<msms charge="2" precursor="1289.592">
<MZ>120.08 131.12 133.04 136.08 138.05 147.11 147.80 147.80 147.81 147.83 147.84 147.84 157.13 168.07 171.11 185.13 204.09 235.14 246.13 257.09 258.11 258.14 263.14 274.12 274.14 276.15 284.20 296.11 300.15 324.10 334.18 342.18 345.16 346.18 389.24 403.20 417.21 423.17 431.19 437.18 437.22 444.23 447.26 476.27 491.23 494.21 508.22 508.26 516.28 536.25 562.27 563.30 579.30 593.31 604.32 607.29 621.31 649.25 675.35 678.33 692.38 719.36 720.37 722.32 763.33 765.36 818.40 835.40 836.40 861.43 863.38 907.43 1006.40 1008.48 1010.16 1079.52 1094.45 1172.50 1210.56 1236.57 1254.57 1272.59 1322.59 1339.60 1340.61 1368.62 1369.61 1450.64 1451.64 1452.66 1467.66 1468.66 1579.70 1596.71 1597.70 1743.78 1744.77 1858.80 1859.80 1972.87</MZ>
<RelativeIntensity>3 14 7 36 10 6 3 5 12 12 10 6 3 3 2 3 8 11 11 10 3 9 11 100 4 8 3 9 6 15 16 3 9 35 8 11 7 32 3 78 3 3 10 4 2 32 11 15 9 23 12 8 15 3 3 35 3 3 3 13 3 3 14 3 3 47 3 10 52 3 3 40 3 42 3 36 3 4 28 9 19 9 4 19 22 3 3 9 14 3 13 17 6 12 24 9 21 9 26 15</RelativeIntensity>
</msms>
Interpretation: LC[Carbamidomethyl]YVALDFEQEMATAASS[Formyl]SSLEK [85%]; or other [15%]
PTMs: carbamidomethylation on C2 and formylation on S18; Theoretical neutral mass: 2577.1615 Da; Explained intensity: 71%; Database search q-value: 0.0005; Measured neutral mass: 2577.169 Da
Marked peaks:
- y1, 147.11
- y2, 276.15
- y3, 389.24
- y4, 476.27
- y5, 563.30
- y6, 678.33
- y7, 765.36
- y8, 836.40
- y9, 907.43
- y10, 1008.48
- y11, 1079.52
- y12, 1210.56
- y13, 1339.60
- y14, 1467.66
- y15, 1596.71
- y16, 1743.78
- y17, 1858.80
- b2, 274.12
- b3, 437.18
- b4, 536.25
- b5, 607.29
- b6, 720.37
- b7, 835.40
- b11, 1368.62
- y2-18, 258.14
- y14-17, 1450.64
- y16-18^2, 863.38
- a2, 246.13
- a4, 508.26
- a5, 579.30
- a6, 692.38
- int. AL-28, 157.13
- int. VA, 171.11
- int. AL, 185.13
- int. YV-28, 235.14
- int. EQ, 258.11
- int. YV, 263.14
- int. VAL, 284.20
- int. C[Carbamidomethyl]Y-28, 296.11
- int. ALD, 300.15
- int. C[Carbamidomethyl]Y, 324.10
- int. YVA, 334.18
- int. C[Carbamidomethyl]YV, 423.17
- int. YVAL, 447.26
- int. C[Carbamidomethyl]YVA, 494.21
- imm F, 120.08
- imm C(cam), 133.04
- imm Y, 136.08
- y13 isotope, 1340.61
- y14-17 isotope, 1451.64
- y14 isotope, 1468.66

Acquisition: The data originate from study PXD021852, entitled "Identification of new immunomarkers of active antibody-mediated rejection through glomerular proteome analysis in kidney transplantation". The analysed material came from Homo sapiens. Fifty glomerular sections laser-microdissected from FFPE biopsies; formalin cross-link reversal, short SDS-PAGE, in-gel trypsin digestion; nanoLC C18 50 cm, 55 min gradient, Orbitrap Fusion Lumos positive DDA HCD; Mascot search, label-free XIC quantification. Sample details: material: laser-microdissected glomeruli from FFPE kidney allograft biopsy. Protein cleavage by trypsin. The peptides were measured on Orbitrap Fusion Lumos.